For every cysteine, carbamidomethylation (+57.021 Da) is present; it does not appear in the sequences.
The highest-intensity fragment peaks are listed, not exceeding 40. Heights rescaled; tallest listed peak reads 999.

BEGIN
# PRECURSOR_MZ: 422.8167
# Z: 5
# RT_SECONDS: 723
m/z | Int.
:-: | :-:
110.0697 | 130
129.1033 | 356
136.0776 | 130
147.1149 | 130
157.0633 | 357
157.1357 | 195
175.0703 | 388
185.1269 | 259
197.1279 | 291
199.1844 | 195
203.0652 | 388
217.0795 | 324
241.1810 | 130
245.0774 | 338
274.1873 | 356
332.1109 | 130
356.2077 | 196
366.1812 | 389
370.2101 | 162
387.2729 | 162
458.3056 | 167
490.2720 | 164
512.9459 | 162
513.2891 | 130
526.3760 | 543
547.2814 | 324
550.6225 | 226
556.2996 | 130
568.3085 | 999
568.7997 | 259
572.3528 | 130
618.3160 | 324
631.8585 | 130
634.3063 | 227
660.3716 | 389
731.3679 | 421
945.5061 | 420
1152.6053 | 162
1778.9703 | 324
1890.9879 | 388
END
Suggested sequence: SDELENKLDDHNKNALVR (prob. 90%)
Mods: none
Theoretical neutral mass: 2109.0451 Da
Matched intensity: 29%
Bonds covered: 7 of 17
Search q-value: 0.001
Measured neutral mass: 2109.047 Da
Order not fixed by the main ion series: S1-D2, L4-E5, N6-K13, V17-R18
Labelled peaks: 110.07 is imm H | 175.07 is a2 | 203.07 is b2 | 274.19 is y2 | 332.11 is b3 | 387.27 is y3 | 458.31 is y4 | 512.95 is y13³⁺ | 572.35 is y5 | 945.51 is y16-H2O²⁺ | 1778.97 is y15 | 1890.99 is y16-NH3

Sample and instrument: Conditions of this sample: organism: Schwanniomyces etchellsii; strain: CECT 11406; material: yeast cells. The peptides come from proteins digested with trypsin. Data were collected on TripleTOF 6600+.